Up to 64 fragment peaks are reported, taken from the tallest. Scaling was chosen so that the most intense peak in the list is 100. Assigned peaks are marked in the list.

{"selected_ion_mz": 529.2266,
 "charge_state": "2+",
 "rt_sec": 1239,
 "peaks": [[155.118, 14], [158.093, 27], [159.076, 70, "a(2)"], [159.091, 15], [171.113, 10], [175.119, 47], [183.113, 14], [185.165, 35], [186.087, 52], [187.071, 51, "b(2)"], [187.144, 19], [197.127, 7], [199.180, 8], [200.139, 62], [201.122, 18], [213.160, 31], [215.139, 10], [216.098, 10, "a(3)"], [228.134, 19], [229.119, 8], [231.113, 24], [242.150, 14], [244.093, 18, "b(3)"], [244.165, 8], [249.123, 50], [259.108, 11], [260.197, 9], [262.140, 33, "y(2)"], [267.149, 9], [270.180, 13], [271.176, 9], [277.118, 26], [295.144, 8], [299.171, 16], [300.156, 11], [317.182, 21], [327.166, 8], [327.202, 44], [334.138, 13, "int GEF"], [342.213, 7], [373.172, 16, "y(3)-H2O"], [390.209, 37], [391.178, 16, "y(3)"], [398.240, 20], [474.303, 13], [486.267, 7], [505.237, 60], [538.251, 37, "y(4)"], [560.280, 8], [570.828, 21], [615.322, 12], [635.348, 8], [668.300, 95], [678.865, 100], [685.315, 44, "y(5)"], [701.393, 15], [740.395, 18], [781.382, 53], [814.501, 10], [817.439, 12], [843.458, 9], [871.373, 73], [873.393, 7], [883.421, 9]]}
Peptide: GEGEFFEDK
Confidence: 0.99
Share of listed intensity explained: 20%
Bond coverage: 6 of 8
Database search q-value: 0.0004
Observed mass: 1056.439 Da

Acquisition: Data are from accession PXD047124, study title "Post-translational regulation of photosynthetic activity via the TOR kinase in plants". Taxon: Nicotiana benthamiana. Sample details: material: leaf; treatment: biotin labelling; time: 2 h; extract: streptavidin enrichment of biotinylated proteins. The proteins underwent trypsin digestion. The measurements used Q Exactive as the mass spectrometer and HCD for fragmentation.